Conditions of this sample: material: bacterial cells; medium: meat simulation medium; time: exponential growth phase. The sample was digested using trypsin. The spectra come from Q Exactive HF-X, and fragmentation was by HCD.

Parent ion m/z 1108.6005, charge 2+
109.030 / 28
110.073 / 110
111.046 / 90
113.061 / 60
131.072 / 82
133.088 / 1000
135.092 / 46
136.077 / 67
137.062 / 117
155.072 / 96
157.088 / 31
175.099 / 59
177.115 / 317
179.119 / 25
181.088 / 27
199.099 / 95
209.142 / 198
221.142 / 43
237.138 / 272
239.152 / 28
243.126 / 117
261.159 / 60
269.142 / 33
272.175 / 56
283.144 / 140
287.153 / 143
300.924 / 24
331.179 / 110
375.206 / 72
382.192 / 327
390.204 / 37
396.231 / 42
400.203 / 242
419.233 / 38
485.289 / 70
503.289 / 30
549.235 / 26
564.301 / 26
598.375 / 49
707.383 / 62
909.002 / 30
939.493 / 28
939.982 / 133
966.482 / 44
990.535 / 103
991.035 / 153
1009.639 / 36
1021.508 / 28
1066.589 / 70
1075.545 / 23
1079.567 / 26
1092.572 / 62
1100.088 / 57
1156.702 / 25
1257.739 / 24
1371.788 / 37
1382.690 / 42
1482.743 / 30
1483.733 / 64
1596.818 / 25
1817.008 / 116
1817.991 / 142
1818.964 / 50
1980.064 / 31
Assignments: 272.175 = y2+ | 485.289 = y5+ | 598.375 = y6+ | 1009.639 = y10+ | 1156.702 = y11+ | 1257.739 = y12+ | 1371.788 = y13+ | 1817.008 = y17+ | 909.002 = y17++ | 1980.064 = y18+ | 990.535 = y18++ | 237.138 = b2+ | 400.203 = b3+ | 382.192 = b3-H2O+ | 209.142 = a2+ | 1100.088 = parent-NH3++ | 283.144 = PAN internal | 110.073 = H immonium | 136.077 = Y immonium | 991.035 = y18++ isotope
Possible sequences: {"HVYPANYNTFAQLVIGGVPR": 0.90}
Mods: none
Elemental formula: C103H154N28O27
Precursor error: +14.7 ppm
Explained intensity: 37%